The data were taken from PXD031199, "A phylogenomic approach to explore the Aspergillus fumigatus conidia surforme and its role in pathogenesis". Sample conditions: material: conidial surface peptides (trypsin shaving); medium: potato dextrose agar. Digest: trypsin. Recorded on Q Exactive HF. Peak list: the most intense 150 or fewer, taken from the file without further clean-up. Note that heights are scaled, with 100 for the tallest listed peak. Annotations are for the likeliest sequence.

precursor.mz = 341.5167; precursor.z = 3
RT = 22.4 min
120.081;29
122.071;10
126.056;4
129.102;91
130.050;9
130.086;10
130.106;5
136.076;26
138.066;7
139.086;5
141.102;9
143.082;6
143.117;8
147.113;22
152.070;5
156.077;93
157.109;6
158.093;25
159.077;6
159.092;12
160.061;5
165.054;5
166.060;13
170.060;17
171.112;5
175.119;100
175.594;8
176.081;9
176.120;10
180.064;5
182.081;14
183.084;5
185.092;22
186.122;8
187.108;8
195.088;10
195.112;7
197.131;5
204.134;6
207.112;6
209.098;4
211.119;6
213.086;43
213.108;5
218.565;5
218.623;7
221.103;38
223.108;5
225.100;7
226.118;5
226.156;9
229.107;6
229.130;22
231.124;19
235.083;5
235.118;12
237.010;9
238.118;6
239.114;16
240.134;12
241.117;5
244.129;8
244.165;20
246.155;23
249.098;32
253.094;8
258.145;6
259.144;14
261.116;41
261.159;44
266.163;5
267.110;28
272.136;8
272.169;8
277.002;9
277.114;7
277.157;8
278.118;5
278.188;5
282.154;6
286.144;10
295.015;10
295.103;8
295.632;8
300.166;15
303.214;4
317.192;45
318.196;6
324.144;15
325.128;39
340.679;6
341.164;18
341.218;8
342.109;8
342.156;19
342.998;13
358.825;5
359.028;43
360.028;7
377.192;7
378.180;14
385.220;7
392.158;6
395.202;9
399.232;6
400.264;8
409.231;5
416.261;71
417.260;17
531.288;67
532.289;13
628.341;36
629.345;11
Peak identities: 157.109 = y1-H2O | 158.093 = y1-NH3 | 175.119 = y1 | 176.120 = y1 iso1 | 229.130 = y2-NH3 | 238.118 = b4-NH3++ | 240.134 = b2-H2O | 241.117 = b2-NH3 | 246.155 = y2 | 258.145 = b2 | 295.632 = b5-NH3++ | 300.166 = y3-NH3 | 317.192 = y3 | 318.196 = y3 iso1 | 377.192 = b3-H2O | 378.180 = b3-NH3 | 395.202 = b3 | 399.232 = y4-NH3 | 416.261 = y4 | 417.260 = y4 iso1 | 531.288 = y5 | 532.289 = y5 iso1 | 628.341 = y6 | 629.345 = y6 iso1
Assignment: KEHPDVAAR
Probability: 99%
Modifications: none | Elemental formula: C43H71N15O14 | Neutral mass: 1021.528 Da | Cleavage: one end was not made by the enzyme